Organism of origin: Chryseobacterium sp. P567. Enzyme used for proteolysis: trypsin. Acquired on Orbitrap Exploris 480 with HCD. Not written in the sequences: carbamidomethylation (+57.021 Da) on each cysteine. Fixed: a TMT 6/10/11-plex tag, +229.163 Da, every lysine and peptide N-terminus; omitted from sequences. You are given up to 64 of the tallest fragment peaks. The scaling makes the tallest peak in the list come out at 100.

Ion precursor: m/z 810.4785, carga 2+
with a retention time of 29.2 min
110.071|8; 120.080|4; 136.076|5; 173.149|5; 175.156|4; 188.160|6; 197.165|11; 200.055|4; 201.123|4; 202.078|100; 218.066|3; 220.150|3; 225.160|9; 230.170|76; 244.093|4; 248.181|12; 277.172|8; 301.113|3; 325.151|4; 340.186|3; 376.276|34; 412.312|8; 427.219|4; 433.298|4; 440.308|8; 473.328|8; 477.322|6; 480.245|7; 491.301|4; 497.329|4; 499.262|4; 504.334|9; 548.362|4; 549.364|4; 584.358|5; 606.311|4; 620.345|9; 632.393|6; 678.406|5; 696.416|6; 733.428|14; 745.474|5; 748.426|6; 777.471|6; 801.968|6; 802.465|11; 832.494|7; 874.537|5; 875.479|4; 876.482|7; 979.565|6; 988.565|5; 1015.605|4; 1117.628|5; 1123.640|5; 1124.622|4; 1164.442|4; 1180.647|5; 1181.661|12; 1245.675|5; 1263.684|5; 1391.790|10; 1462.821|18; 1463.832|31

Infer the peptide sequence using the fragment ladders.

Neutral mass 1618.942 Da (precursor m/z 810.4785, 2+).

y series, C-terminal end first, starting from the mass of water plus a proton (19.018):
y1 376.276: +357.258 = K(+229.16)
y2 504.334: +128.058 = Q
y3 632.393: +128.059 = Q
y4 745.474: +113.081 = L/I
y ion 1123.640: +378.166 = residues not identified by this step
y ion 1180.647: +57.007 = G
Delta (MH+ - last y): 439.30 = possibly L/I + P, after taking off the terminal +229.16

Here is the b series, read from the N-terminus and starting from a proton (1.007):
b2 440.308: +439.301 = possibly L/I + P, after taking off the terminal +229.16
b3 497.329: +57.021 = G
b4 584.358: +87.029 = S
b6 875.479: +291.121 = possibly Q + Y
b7 988.565: +113.086 = L/I
Last b ion to MH+ minus water: 613.37 = residues not identified by this step

Combined: [gap 439.301]GS[gap 291.121]LQQK. These steps give only the mass of each gap. Any L could be I.

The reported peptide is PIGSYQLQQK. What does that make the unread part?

[TMT6plex]-PI weighs 439.300, for the gap of 439.301.
YQ weighs 291.122, for the gap of 291.121.
Total: 1618.945 Da calculated, 1618.942 Da from the precursor.

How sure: 99%
Marked peaks: immonium Y (136.08) | intact tag (230.17) | y1 (376.28) | a2 (412.31) | b2 (440.31) | b3 (497.33) | y2 (504.33) | b4 (584.36) | y3 (632.39) | y4 (745.47) | parent-NH3^2+ (801.97) | parent-NH3^2+ iso1 (802.47) | b6 (875.48) | b7 (988.57) | y7 (1123.64) | y8 (1180.65)